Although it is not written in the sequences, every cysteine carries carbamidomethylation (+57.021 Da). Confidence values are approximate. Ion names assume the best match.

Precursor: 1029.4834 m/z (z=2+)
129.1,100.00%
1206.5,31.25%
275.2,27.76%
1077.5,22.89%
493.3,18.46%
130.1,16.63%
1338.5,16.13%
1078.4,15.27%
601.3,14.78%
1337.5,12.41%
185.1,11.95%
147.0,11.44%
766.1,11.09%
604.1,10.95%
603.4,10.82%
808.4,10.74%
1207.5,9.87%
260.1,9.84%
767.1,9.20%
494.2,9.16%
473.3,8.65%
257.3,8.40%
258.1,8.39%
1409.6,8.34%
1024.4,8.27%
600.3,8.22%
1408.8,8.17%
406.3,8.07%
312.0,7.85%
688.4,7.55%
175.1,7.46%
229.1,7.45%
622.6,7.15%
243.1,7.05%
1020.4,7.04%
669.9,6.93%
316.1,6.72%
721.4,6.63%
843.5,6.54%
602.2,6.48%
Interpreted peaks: 129.1 y_1-H2O, 147.0 y_1, 185.1 b_2, 257.3 y_2-H2O, 275.2 y_2, 406.3 y_3, 493.3 y_4, 721.4 y_6, 808.4 y_13^2, 1020.4 precursor-H2O^2, 1077.5 b_9, 1206.5 b_10, 1207.5 b_10 iso1, 1337.5 b_11
Ranking: {"LAEQ(deam)AERYDEMVESMKK": "90%"}
Theoretical neutral mass: 2056.9445 Da; Mass error: +3.7 ppm; Explained intensity: 54%; Backbone bonds with an ion: 9 of 16; From protein: 14-3-3 protein epsilon (Ywhae, P62260); Position in protein: 13-29

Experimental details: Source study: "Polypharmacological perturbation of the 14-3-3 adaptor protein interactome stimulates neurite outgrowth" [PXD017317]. Sample origin: Rattus norvegicus. Conditions of this sample: material: cortical neuron lysate; time: 7 days in vitro; extract: GST-14-3-3 epsilon pull-down. Protein cleavage by trypsin. Instrument = Orbitrap Fusion. MS2 resolution: low (0.5 m/z tolerance).